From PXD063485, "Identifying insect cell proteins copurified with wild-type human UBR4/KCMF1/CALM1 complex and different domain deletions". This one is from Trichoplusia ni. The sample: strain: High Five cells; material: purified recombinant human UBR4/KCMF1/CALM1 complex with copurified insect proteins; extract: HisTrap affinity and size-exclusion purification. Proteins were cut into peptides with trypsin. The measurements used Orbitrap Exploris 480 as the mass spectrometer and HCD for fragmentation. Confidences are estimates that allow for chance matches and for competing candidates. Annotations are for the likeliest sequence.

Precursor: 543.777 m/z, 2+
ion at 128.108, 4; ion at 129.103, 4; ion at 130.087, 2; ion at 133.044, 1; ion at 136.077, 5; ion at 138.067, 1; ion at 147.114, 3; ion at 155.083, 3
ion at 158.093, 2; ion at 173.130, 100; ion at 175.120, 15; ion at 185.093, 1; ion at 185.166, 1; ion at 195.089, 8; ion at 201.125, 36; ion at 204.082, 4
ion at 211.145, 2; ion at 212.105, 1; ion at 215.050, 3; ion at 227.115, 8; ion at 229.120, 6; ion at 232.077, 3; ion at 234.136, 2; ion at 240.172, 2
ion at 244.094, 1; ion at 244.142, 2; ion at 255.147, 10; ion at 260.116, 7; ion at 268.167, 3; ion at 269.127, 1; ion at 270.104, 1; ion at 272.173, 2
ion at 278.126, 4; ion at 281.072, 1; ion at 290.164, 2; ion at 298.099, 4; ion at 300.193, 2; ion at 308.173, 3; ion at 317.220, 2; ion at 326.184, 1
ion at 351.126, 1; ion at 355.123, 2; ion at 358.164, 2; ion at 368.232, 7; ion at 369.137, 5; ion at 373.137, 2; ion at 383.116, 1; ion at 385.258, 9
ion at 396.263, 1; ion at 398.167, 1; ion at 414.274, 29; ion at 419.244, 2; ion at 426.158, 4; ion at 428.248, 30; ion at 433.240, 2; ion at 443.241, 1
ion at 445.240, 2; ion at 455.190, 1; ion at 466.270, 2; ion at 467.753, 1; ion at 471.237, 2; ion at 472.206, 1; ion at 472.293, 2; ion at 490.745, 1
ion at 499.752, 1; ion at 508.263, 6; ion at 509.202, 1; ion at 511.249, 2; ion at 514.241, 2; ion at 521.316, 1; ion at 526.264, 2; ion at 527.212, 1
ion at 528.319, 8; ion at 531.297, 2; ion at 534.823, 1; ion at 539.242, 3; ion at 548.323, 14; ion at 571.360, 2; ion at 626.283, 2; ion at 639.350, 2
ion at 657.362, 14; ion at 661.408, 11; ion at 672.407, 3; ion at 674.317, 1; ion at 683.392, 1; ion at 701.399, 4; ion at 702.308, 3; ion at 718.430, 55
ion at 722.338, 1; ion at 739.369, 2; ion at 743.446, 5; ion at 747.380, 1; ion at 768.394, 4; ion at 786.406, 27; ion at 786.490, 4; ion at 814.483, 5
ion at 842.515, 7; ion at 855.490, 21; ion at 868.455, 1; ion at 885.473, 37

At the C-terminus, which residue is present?
R = arginine.

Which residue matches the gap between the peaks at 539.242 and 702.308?
The gap amounts to 163.066; the matching residue is tyrosine (Y) at residue mass 163.063.

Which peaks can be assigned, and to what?
175.12 [y1 +R]; 385.26 [y3 +PL]; 548.32 [y4 +Y]; 661.41 [y5 +I]; 718.43 [y6 +G]; 855.49 [y7 +H]; 428.25 [y7^2]; 508.26 [y8^2 +C[Carbamidomethyl]]; 232.08 [b2 +AC[Carbamidomethyl]]; 369.14 [b3 +H]; 426.16 [b4 +G]; 539.24 [b5 +I]; 702.31 [b6 +Y]; 158.09 [y1-NH3]; 368.23 [y3-NH3]; 531.30 [y4-NH3]; 701.40 [y6-NH3]; 499.75 [y8-NH3^2]; 351.13 [b3-H2O]; 204.08 [a2]; 511.25 [a5]; 674.32 [a6]; 308.17 [internal HGI]; 355.12 [internal C[Carbamidomethyl]HG]; 471.24 [internal HGIY]; 133.04 [imm C(cam)]; 136.08 [imm Y]

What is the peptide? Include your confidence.
AC[Carbamidomethyl]HGIYPLR, confident, 98%